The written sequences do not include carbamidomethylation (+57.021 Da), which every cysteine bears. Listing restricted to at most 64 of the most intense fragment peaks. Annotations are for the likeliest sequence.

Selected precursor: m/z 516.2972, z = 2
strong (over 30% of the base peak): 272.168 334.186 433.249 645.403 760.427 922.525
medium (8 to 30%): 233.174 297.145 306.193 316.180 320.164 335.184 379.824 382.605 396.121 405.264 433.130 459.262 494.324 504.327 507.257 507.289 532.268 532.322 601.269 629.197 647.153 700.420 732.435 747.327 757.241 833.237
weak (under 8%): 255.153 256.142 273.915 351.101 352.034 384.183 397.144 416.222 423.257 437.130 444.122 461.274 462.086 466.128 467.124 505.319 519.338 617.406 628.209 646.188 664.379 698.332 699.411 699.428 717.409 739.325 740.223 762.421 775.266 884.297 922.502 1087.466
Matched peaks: {"y2": 272.168, "a3": 306.193, "b3-H2O": 316.180, "b3": 334.186, "b4": 433.249, "a5": 504.327, "parent-H2O 2+": 507.289, "b5": 532.322, "a6": 617.406, "b6": 645.403, "a7": 732.435, "b7": 760.427}
Possible sequences:
1. HT(-18.01)LVVLDPR (0.85)
Modifications: dehydration on T2
Formula: C47H78N14O12
Precursor error: -12.1 ppm
Matched intensity: 43%
Bonds covered: 5 of 8
Measured neutral mass: 1030.580 Da

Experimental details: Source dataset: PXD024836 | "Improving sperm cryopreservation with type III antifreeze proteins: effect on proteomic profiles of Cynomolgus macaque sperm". Experimental condition: organism: Macaca fascicularis; material: sperm. The digesting enzyme was trypsin. Instrument for these spectra: timsTOF Pro.